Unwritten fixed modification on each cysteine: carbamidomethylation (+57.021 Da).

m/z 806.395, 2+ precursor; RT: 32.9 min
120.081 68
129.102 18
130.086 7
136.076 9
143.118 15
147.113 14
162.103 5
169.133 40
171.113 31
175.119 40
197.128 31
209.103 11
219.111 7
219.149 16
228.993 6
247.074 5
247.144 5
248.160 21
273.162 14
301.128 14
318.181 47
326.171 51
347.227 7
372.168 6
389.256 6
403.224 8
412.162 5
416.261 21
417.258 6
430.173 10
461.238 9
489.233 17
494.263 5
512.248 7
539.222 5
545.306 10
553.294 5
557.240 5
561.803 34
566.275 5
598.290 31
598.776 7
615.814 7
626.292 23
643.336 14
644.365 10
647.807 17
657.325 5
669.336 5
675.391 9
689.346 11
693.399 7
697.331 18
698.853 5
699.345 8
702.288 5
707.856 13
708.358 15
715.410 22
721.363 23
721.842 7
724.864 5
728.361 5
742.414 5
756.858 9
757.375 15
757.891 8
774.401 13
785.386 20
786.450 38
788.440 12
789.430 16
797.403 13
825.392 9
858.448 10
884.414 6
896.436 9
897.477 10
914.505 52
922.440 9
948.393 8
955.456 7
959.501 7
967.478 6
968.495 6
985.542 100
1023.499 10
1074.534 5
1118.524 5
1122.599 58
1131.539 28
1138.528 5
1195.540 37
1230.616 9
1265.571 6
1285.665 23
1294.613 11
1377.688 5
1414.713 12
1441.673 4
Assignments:
120.081: F immonium
129.102: y1-H2O
130.086: y1-NH3
143.118: a2
147.113: y1
171.113: b2
248.160: y2
318.181: b3
347.227: y3
512.248: y9^2
647.807: y12^2
657.325: y5
728.361: y6
785.386: y7
797.403: prec-H2O^2
884.414: b9
922.440: y8
955.456: b10
1023.499: y9
1138.528: y10
1195.540: y11
1265.571: b12
1294.613: y12
1441.673: y13
Plausible peptides: {"AVFVGDTHGAFM(+31.99)VTK": "good"}
Formula: C72H110N18O22S | Calculated mass: 1610.7763 Da | Observed mass: 1610.775 Da

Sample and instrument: Experimental condition: organism: Metallosphaera javensis; material: whole cells; treatment: none (host monoculture). The protease here was trypsin. The instrument was Orbitrap Exploris 480, and the fragmentation method was HCD.